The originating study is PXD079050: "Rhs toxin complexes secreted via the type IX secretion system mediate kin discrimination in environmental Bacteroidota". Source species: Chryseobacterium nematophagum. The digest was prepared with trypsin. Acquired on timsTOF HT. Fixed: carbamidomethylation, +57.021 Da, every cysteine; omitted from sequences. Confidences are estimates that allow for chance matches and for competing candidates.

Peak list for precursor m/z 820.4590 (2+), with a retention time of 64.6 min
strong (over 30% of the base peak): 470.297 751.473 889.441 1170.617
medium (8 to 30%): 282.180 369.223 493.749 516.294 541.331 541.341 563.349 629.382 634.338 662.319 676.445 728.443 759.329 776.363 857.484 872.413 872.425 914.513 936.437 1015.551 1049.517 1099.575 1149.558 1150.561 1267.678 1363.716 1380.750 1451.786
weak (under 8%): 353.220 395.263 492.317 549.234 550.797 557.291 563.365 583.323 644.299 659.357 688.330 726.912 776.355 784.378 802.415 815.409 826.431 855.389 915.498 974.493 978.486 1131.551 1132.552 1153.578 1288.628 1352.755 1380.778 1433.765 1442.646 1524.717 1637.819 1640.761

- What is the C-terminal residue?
  Glycine [G].

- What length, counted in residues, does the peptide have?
  A total of 16 residues.

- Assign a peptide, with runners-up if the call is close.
  SPSNYLNIPIAPIAIG, high, 98%

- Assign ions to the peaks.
  internal PIA: 282.18
internal APIA: 353.22
internal IPIA: 395.26
y5: 470.30
internal PIAPI: 492.32
y6: 541.33
b5: 549.23
b6-18: 644.30
b6: 662.32
y8: 751.47
b7-17: 759.33
b7: 776.36
b8-17: 872.41
b8: 889.44
b10: 1099.58
b11-17: 1153.58
b11: 1170.62
b12: 1267.68
a13: 1352.76
b13-17: 1363.72
b13: 1380.75
b14-18: 1433.77
b14: 1451.79